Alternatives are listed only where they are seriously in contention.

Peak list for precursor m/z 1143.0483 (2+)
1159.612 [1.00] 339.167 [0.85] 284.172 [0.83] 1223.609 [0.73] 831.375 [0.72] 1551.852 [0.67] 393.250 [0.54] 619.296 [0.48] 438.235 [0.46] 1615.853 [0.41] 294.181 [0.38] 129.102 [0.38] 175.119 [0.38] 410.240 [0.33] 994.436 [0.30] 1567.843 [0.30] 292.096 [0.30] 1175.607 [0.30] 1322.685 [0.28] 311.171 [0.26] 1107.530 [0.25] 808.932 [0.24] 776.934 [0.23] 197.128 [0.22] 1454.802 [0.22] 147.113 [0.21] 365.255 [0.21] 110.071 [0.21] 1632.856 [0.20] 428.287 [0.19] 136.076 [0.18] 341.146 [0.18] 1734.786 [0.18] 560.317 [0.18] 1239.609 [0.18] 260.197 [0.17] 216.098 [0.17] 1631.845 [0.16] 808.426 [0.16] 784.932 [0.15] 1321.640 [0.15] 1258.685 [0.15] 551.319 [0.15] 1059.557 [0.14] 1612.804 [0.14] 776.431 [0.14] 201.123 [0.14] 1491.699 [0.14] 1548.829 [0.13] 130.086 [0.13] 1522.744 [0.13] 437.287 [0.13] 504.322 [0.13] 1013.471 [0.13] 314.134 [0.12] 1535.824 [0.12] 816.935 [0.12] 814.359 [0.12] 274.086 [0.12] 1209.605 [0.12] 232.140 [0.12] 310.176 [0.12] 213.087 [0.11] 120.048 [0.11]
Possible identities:
* (pyro)-EVGAVIGGEGNGGVIYPDSHYGR - 40%
Measured neutral mass: 2284.082 Da
Matched peaks:
imm H 110.071
imm Y 136.076
y1 175.119
y2 232.140
a4 311.171
b4 339.167
a5 410.240
b5 438.235
b6 551.319
y5 619.296
y7 831.375
y8 994.436
y9 1107.530
y14 1491.699
y17 1734.786

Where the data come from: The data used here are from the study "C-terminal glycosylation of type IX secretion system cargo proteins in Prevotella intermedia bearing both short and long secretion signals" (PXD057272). Sample source (organism): Prevotella intermedia ATCC 25611 = DSM 20706. Sample conditions: strain: ATCC 25611; medium: brain-heart infusion and tryptic soy broth with hemin, vitamin K and cysteine; time: 24 h growth. The proteins were cleaved with trypsin. MS/MS acquired on Orbitrap Fusion Lumos.